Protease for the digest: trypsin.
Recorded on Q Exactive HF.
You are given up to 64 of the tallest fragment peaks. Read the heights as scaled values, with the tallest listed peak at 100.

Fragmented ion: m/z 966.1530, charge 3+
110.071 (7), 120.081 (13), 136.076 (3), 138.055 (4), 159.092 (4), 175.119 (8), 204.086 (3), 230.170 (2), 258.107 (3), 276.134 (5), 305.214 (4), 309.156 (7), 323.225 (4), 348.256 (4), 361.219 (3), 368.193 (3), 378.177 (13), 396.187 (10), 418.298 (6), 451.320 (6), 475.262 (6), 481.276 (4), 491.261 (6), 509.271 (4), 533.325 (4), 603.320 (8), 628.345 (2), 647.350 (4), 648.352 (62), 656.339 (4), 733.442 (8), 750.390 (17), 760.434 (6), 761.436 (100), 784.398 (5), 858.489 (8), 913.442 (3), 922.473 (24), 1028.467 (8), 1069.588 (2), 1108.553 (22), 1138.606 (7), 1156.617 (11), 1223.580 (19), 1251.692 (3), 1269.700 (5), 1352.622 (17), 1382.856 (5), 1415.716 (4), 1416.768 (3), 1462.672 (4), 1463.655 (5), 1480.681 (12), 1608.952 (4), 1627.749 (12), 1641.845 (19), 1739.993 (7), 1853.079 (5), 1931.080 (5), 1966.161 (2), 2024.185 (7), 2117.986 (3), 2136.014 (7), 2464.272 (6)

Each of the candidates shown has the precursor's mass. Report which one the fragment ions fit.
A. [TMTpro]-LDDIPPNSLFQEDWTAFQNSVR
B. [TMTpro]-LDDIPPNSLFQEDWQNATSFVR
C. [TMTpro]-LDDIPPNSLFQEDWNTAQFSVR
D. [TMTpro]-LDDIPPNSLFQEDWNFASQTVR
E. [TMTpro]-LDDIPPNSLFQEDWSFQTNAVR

The answer is [TMTpro]-LDDIPPNSLFQEDWTAFQNSVR, option A. Matches (b and y ions) = 21 for A, 17 for B, 18 for C, 17 for D and 17 for E.

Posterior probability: 99%
Ion assignments: {"175.119": "y1", "361.219": "y3", "475.262": "y4", "603.320": "y5", "750.390": "y6", "922.473": "y8", "1108.553": "y9", "1223.580": "y10", "1352.622": "y11", "1480.681": "y12", "1627.749": "y13", "2136.014": "y18", "418.298": "b1", "533.325": "b2", "648.352": "b3", "761.436": "b4", "858.489": "b5", "1069.588": "b7", "1156.617": "b8", "1269.700": "b9", "1416.768": "b10", "1462.672": "y12-H2O", "1463.655": "y12-NH3", "2117.986": "y18-H2O", "1138.606": "b8-H2O", "1251.692": "b9-H2O", "733.442": "a4", "258.107": "int(QE)", "276.134": "int(FQ)", "309.156": "int(PPN)", "396.187": "int(PPNS)", "509.271": "int(PPNSL)", "656.339": "int(PPNSLF)", "120.081": "immonium F", "159.092": "immonium W", "305.214": "cleaved tag"}